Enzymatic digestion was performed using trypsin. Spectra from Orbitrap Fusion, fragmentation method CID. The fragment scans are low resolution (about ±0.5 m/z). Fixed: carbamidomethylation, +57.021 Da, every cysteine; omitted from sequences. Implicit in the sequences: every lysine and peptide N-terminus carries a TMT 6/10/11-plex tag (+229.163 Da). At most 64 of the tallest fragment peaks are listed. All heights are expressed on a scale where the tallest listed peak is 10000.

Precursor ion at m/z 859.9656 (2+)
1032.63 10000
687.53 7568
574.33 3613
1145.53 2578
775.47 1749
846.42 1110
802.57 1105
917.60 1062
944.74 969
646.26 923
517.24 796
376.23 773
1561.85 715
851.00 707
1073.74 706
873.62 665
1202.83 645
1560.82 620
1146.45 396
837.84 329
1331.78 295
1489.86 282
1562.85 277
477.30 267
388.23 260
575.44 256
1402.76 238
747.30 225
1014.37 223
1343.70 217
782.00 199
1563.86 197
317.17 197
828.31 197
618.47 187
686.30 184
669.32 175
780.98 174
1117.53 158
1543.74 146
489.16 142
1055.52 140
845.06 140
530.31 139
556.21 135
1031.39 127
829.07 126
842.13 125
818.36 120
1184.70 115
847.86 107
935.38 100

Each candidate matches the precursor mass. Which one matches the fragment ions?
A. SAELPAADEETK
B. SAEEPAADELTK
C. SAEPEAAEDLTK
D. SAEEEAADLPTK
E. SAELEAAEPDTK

Answer: D

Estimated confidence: confident, 99%
Fragment matches:
mz,ion
376.23,y1
388.23,b2
477.30,y2
517.24,b3
574.33,y3
575.44,y3 isotope
646.26,b4
687.53,y4
747.30,a5
775.47,b5
802.57,y5
846.42,b6
851.00,parent-H2O^2
873.62,y6
917.60,b7
944.74,y7
1014.37,b8-H2O
1032.63,b8
1073.74,y8
1145.53,b9
1146.45,b9 isotope
1202.83,y9
1331.78,y10
1343.70,b11
1402.76,y11